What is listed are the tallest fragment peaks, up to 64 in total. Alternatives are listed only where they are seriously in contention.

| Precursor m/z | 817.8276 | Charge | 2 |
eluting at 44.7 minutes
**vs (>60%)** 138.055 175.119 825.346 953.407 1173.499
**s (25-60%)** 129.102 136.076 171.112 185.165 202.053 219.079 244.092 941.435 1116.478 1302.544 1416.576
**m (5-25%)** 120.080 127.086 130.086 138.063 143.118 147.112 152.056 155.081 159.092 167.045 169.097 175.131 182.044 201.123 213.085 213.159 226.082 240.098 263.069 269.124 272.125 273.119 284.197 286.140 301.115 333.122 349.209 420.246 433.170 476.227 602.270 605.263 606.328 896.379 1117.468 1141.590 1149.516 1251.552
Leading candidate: AM(+15.99)NEGYGAGYEWDR, 99%
Modifications: oxidation on M2
Theoretical neutral mass: 1633.6467 Da
Precursor mass error: -3.7 ppm
Bond coverage: 10 of 13
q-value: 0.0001
Protein: Folate receptor-like domain-containing protein (PANT1444_LOCUS19180, A0A7S0I134)
Position in protein: 131-144
Protein's organism: Phaeocystis antarctica
Observed mass: 1633.641 Da
Order not fixed by the main ion series: A1-M2, G9-Y10, W12-D13
Fragment annotation: 136.076 imm. Y | 155.081 b2-CH4SO+ | 159.092 imm. W | 175.119 y1+ | 219.079 b2+ | 226.082 int NE-H2O | 244.092 int NE | 269.124 b3-CH4SO+ | 273.119 y2-NH3+ | 301.115 int NEG | 333.122 b3+ | 476.227 y3+ | 605.263 y4+ | 825.346 y6+ | 896.379 y7+ | 953.407 y8+ | 1116.478 y9+ | 1173.499 y10+ | 1302.544 y11+ | 1416.576 y12+

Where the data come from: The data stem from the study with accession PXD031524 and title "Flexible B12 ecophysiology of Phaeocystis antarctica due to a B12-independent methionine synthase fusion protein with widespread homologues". Species of origin: Phaeocystis antarctica. Digest: trypsin. Analysis was carried out on Q Exactive.